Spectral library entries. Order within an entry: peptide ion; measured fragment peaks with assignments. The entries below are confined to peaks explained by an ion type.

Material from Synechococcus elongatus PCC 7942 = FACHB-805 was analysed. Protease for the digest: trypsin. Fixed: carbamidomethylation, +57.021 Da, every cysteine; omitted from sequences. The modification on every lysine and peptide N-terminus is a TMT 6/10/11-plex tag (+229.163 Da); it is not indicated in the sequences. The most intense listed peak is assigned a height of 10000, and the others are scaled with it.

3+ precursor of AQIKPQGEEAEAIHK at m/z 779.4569
110.072 = 1238 Imm-H, 230.170 = 10000 whole tag, 273.213 = 734 a1, 301.207 = 1217 b1, 376.276 = 2699 y1, 429.265 = 1441 b2, 450.308 = 1526 b4++, 450.809 = 1594 b4++ isotope, 513.334 = 4353 y2, 591.374 = 900 b7++,
697.451 = 786 y4, 820.458 = 1450 b11++, 855.977 = 1439 b12++, 856.477 = 2362 b12++ isotope, 899.608 = 1077 b4, 1437.751 = 1048 y11
Est. probability: 0.99

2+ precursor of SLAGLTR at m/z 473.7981
112.087 = 1533 Imm-R-NH3, 158.093 = 2717 y1-NH3, 175.119 = 9250 y1, 230.170 = 10000 whole tag, 259.141 = 2346 y2-NH3, 289.208 = 866 a1, 317.203 = 1939 b1, 402.292 = 808 a2, 430.286 = 1719 b2, 446.272 = 614 y4,
464.794 = 1090 prec-H2O++, 501.324 = 2185 b3, 517.310 = 1198 y5, 558.345 = 7973 b4, 630.395 = 1673 y6, 643.435 = 2073 a5, 671.429 = 3364 b5
Est. probability: 0.99

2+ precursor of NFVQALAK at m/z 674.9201
120.081 = 1154 Imm-F, 230.170 = 10000 whole tag, 344.213 = 2590 b1, 376.276 = 2705 y1, 447.313 = 2006 y2, 463.286 = 1473 a2, 491.282 = 2856 b2, 560.397 = 1447 y3, 590.350 = 1715 b3, 631.434 = 1711 y4,
718.408 = 2094 b4, 742.466 = 906 y5-NH3, 759.493 = 1146 y5, 789.446 = 1832 b5, 858.561 = 891 y6, 902.530 = 948 b6
Est. probability: 0.99